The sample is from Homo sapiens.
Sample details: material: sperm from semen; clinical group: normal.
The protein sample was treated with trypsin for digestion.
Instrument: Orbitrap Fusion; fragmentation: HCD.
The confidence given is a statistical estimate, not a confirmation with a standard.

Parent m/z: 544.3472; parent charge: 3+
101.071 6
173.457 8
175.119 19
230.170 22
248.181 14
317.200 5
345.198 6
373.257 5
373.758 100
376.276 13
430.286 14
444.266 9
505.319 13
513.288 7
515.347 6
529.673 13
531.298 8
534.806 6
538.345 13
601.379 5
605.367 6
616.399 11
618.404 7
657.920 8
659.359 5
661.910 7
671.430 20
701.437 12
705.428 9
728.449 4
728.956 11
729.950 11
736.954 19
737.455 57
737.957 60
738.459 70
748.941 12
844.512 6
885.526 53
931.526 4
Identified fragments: immonium Q 101.071, y1 175.119, cleaved tag 230.170, b1 317.200, y4²⁺ 373.758, b2 430.286, y2-NH3 515.347, prec-H2O³⁺ 538.345, y8²⁺ 601.379, y3-NH3 616.399, y9²⁺ 657.920, b4 671.430, b9²⁺ 728.956, y5-NH3 844.512, b6 885.526
Peptide matches:
1. [+229.1629]-SLLQVDLTK[+229.1629]R [0.99]
Molecular formula: C67[13C]8H133N17[15N]2O20 | Theoretical neutral mass: 1630.0183 Da | Matched intensity: 44% | Bond coverage: 5 of 9 | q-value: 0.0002 | Residues the ladder does not order: L3-Q4, V5-D6, L7-K9